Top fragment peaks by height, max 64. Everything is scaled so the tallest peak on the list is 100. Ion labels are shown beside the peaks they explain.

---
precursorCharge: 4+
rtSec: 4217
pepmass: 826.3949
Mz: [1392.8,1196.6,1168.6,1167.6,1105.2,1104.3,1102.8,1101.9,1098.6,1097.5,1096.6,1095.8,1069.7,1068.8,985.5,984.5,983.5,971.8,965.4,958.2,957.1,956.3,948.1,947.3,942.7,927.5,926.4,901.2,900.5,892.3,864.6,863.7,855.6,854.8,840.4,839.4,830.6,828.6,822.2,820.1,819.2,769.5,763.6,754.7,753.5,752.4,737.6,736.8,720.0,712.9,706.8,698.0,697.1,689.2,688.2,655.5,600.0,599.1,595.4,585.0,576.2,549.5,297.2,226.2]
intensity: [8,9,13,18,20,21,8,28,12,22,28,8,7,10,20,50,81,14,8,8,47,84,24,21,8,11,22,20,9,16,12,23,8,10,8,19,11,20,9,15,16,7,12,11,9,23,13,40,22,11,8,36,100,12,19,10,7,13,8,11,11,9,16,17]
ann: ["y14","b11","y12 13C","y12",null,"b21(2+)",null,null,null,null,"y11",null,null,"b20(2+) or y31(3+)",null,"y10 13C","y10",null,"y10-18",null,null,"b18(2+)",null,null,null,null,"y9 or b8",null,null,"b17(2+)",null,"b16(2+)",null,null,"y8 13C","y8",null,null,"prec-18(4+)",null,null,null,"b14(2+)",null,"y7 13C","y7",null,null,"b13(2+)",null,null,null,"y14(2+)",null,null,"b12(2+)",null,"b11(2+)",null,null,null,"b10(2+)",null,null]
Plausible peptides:
1. VM(ox)SNLVEHNGVLESEAGQPQALGSSGTC(cam)SSLK (probable, 90%)
Matched intensity: 51%; Cleavages seen: 13 of 31; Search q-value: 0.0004; Protein match: Ribosomal RNA processing protein 1 homolog B (RRP1B, Q14684); Position in protein: 601-632; Species: Homo sapiens; Neutral mass: 3301.550 Da; Order not fixed by the main ion series: V1-G10, E15-A16, P19-Q20, G23-S24, G26-K32

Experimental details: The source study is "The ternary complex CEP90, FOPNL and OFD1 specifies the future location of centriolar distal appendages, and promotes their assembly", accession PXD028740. The specimen is from Homo sapiens. Sample details: strain: HEK293 Flp-In T-REx; material: centrosome-nucleus complexes; extract: streptavidin pull-down (BioID). Digestion enzyme: trypsin. Mass spectrometer Orbitrap Fusion, fragmentation CID. Expect fragment mass errors of up to 0.5 m/z.